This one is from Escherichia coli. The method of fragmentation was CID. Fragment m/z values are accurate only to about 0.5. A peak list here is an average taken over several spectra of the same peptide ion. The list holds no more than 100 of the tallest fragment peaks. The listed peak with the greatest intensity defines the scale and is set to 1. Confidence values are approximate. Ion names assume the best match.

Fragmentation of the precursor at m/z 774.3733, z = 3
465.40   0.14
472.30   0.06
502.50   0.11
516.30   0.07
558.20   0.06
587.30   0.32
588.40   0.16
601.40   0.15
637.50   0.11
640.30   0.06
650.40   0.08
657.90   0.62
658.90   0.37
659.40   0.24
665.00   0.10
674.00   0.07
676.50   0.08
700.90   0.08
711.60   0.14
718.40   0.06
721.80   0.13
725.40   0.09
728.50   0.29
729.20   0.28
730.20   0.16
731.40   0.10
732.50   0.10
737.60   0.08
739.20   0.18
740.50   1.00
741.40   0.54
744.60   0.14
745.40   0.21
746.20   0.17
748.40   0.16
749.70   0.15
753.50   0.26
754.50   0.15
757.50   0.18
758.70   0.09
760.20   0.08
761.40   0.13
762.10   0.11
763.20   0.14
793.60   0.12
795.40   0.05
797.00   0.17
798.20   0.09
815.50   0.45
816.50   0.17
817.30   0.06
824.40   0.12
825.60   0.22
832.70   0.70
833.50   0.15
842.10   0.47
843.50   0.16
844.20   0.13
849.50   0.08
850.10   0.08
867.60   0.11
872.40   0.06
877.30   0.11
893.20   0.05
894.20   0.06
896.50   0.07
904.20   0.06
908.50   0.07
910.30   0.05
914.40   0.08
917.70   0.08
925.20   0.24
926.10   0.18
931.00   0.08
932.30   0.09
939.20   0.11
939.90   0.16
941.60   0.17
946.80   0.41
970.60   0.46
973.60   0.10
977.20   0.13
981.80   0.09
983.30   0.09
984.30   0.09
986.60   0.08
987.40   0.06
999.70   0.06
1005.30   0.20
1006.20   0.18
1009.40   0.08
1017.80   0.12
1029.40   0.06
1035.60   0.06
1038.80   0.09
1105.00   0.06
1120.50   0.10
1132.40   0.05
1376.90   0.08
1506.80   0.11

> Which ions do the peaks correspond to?
y5 587.30; y5 13C 588.40; y11(2+) 601.40; b6-18 640.30; y6 718.40; b7 729.20; b7 13C 730.20; y13(2+) 740.50; y14(2+) 797.00; y7 815.50; y7 13C 816.50; y15(2+) 832.70; b8 842.10; y16(2+) 925.20; y17(2+) 981.80; b9 1005.30; y18(2+) 1017.80; b19-18(2+) 1029.40; b10 1120.50

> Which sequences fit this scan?
1) ADTALWALYDSQGNPMPLMAR, 99%

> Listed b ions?
b7, b8, b9 and b10.

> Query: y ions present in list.
y5, y6, y7, y11, y13, y14, y15, y16, y17 and y18.